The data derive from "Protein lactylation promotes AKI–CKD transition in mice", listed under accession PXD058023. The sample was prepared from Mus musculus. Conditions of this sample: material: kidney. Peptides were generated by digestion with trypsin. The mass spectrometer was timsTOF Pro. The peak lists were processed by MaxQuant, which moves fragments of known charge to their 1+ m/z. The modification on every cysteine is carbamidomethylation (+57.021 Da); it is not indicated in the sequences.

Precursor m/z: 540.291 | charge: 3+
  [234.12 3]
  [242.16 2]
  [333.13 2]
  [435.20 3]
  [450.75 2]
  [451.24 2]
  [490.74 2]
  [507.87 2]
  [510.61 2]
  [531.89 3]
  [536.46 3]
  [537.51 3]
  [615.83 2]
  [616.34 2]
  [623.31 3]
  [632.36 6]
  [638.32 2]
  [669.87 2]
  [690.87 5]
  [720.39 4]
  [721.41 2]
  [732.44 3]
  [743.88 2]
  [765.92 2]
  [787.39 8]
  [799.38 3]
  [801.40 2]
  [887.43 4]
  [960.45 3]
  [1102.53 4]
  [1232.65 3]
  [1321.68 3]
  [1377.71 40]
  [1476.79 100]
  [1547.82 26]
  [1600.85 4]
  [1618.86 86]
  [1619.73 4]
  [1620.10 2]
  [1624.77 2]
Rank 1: AAVFNHFISDGVKK(+86.04) (confidence 50%); AAVFNHFISDGVK(+86.04)K (confidence 40%)
Source protein: Complement C3 (C3, P01027); Protein positions: 914-927; Neutral mass: 1617.851 Da
Interpreted peaks, assuming the first:
  [234.12 3] = ?
  [242.16 2] = ?
  [333.13 2] = ?
  [435.20 3] = ?
  [450.75 2] = b8²⁺
  [451.24 2] = ?
  [490.74 2] = ?
  [507.87 2] = ?
  [510.61 2] = ?
  [531.89 3] = ?
  [536.46 3] = ?
  [537.51 3] = ?
  [615.83 2] = y10²⁺
  [616.34 2] = ?
  [623.31 3] = ?
  [632.36 6] = y5
  [638.32 2] = ?
  [669.87 2] = ?
  [690.87 5] = ?
  [720.39 4] = ?
  [721.41 2] = ?
  [732.44 3] = ?
  [743.88 2] = ?
  [765.92 2] = y13-NH3²⁺
  [787.39 8] = b7
  [799.38 3] = ?
  [801.40 2] = ?
  [887.43 4] = ?
  [960.45 3] = ?
  [1102.53 4] = b10
  [1232.65 3] = ?
  [1321.68 3] = ?
  [1377.71 40] = y11
  [1476.79 100] = y12
  [1547.82 26] = y13
  [1600.85 4] = ?
  [1618.86 86] = precursor
  [1619.73 4] = ?
  [1620.10 2] = ?
  [1624.77 2] = ?